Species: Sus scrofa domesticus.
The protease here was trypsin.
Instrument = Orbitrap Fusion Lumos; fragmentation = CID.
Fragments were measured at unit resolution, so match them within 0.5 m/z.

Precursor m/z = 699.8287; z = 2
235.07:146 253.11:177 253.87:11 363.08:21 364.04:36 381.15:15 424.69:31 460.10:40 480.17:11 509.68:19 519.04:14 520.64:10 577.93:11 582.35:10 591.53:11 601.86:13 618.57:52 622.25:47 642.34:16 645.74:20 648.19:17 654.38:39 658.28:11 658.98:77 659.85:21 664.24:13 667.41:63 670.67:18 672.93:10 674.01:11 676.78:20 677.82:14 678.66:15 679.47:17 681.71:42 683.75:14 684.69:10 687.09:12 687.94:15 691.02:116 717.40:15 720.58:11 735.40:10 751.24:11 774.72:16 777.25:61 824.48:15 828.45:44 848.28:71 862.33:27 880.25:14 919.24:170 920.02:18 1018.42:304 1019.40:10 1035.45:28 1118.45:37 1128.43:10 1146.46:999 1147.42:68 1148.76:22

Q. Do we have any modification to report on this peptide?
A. Yes. To report: a TMT 6/10/11-plex tag on the N-terminus and carbamidomethylation on C1.

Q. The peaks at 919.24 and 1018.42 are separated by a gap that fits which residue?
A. Gap: 99.18 | Match: valine (V) | Residue mass: 99.07

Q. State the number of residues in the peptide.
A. 10 residues.

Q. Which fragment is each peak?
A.
| m/z | ion |
|---|---|
| 235.07 | y2-H2O |
| 253.11 | y2 |
| 363.08 | y3-H2O |
| 364.04 | y3-NH3 |
| 622.25 | y6 |
| 691.02 | parent-H2O++ |
| 777.25 | b4 |
| 848.28 | b5 |
| 862.33 | y8-H2O |
| 919.24 | b6 |
| 1018.42 | b7 |
| 1019.40 | b7 13C |
| 1118.45 | a8 |
| 1146.46 | b8 |
| 1147.42 | b8 13C |

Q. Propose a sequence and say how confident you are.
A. [TMT6plex]-C[Carbamidomethyl]EEEAAVQPH
Posterior probability: 99%

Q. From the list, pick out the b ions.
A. b4, b5, b6, b7 and b8.

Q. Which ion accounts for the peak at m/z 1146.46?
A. The ion b8 accounts for m/z 1146.46: the first 8 residues (CEEEAAVQ), charge 1+.

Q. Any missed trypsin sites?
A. Count: 0.